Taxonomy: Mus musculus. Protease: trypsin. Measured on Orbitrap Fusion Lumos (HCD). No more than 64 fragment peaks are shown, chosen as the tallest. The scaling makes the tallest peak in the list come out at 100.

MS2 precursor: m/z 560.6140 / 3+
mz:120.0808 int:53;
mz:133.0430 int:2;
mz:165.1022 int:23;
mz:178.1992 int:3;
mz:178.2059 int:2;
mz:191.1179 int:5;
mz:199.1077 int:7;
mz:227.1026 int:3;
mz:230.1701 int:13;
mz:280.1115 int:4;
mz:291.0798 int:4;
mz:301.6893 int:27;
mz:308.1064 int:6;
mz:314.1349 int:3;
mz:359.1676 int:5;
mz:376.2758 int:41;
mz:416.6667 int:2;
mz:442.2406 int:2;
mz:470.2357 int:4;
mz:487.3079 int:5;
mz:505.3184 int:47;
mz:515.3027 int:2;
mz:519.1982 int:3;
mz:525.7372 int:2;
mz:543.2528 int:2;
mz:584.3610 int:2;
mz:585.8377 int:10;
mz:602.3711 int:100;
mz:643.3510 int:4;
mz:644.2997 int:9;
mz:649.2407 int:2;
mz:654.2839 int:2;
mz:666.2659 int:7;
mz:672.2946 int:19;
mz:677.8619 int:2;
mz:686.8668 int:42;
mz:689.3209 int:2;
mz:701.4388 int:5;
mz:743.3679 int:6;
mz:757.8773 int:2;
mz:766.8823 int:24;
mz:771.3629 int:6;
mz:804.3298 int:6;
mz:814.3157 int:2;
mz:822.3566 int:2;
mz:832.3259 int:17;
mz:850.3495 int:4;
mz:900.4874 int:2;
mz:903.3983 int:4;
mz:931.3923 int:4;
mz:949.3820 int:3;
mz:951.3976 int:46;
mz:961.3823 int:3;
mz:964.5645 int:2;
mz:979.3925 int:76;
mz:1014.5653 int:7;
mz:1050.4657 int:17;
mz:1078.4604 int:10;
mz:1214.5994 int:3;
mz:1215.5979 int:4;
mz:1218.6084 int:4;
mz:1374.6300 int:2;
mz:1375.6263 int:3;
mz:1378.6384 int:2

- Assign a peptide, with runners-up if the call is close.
  FC[+57.0215]SDRPSEVPEK[+229.1629]
Probability: 0.99

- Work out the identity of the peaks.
  602.3711 → y3
979.3925 → b8
120.0808 → F immonium
505.3184 → y2
951.3976 → a8
686.8668 → y10++
376.2758 → y1
301.6893 → y3++
766.8823 → y11++
1050.4657 → a9
230.1701 → cleaved tag
585.8377 → y8++
1078.4604 → b9
1014.5653 → y7
199.1077 → int. PE-CO
666.2659 → b5
308.1064 → b2
487.3079 → y2-H2O
701.4388 → y4
359.1676 → int. SDR
643.3510 → y9++
850.3495 → b7
470.2357 → int. RPSE
280.1115 → a2
227.1026 → int. PE
519.1982 → int. C[+57.0215]SDR
314.1349 → int. PSE
961.3823 → b8-H2O
584.3610 → y3-H2O
133.0430 → C(cam) immonium
822.3566 → a7
677.8619 → y10-H2O++
757.8773 → y11-H2O++
900.4874 → y6-NH3
649.2407 → b5-NH3

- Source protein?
  Acyl-coenzyme A diphosphatase NUDT19 (Nudt19, P11930), residues 258 to 269.

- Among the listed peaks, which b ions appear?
  b2, b5, b7, b8 and b9.

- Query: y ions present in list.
  y1, y2, y3, y4, y7, y8, y9, y10 and y11.